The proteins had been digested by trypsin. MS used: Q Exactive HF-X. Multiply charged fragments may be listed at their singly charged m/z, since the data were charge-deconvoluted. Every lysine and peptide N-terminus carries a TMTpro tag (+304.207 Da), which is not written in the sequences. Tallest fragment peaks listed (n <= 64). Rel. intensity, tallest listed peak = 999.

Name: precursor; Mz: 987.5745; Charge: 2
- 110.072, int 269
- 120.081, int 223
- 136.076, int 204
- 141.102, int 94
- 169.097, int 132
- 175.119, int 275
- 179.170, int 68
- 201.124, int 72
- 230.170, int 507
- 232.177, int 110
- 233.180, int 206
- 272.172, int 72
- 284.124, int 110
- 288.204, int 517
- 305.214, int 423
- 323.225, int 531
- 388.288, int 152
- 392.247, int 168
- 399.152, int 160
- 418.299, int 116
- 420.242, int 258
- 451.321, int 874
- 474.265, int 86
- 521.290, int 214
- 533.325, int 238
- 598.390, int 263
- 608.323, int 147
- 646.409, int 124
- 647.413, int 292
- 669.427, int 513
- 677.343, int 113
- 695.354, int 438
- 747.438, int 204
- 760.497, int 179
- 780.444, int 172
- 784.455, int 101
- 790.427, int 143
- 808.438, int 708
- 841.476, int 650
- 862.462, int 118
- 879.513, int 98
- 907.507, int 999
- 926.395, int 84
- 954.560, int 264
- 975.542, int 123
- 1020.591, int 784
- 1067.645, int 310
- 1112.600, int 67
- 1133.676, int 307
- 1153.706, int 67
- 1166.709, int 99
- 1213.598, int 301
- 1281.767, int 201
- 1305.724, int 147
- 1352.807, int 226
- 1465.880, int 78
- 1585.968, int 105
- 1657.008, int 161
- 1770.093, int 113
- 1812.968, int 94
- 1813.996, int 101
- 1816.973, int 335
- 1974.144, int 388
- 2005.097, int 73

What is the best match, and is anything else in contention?
SQ(+0.98)SSLVLIGDAFK
ID confidence: 0.99
Other candidates: none found

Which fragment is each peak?
y1	451.321
y2	598.390
y3	669.427
y4	784.455
y5	841.476
y6	954.560
y7	1067.645
y8	1166.709
b1	392.247
b2	521.290
b3	608.323
b4	695.354
b5	808.438
b6	907.507
b7	1020.591
b8	1133.676
b10	1305.724
b4-H2O	677.343
b5-H2O	790.427
a5	780.444
a6	879.513
prec	1974.144
internal SL	201.124
imm. F	120.081
tag ion	305.214

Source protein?
Myomesin-2 (MYOM2, P54296), residues 1099 to 1111.